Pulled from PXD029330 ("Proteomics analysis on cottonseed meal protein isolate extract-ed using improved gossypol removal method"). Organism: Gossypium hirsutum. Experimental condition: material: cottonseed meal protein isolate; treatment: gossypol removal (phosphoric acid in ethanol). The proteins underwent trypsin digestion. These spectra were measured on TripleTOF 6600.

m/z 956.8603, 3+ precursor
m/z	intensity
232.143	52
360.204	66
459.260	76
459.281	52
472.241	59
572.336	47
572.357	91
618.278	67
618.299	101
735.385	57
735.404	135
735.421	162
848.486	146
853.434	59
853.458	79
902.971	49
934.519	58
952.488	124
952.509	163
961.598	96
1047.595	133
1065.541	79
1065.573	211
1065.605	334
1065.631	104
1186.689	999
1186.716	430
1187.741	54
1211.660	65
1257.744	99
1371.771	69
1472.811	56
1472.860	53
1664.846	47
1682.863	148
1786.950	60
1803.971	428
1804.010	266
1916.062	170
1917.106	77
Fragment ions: y2 +GR = 232.143, y3 +Q = 360.204, y4 +V = 459.260, y5 +I = 572.357, y6 +Y = 735.421, y7 +L = 848.486, y8 +L = 961.598, y10 +PQ = 1186.689, y11 +A = 1257.744, y12 +N = 1371.771, y13 +T = 1472.811, y16 +PSF = 1803.971, b4 = 472.241, b8 = 853.434, b9 +V = 952.509, b10 +L = 1065.605, b16 = 1682.863, y16-NH3 = 1786.950, b10-H2O = 1047.595, b16-H2O = 1664.846
Putative peptide: QTIEPNGLVLPSFTNAPQLLYIVQGR (0.99)
Modifications: none; Molecular formula: C131H210N34O38; Monoisotopic mass: 2867.5545 Da; Mass error: +1.6 ppm; Intensity explained: 59%; Bonds covered: 15 of 25; Measured neutral mass: 2867.559 Da; Stretches of unproven order: Q1-E4, P5-L8, P11-F13, P17-Q18, G25-R26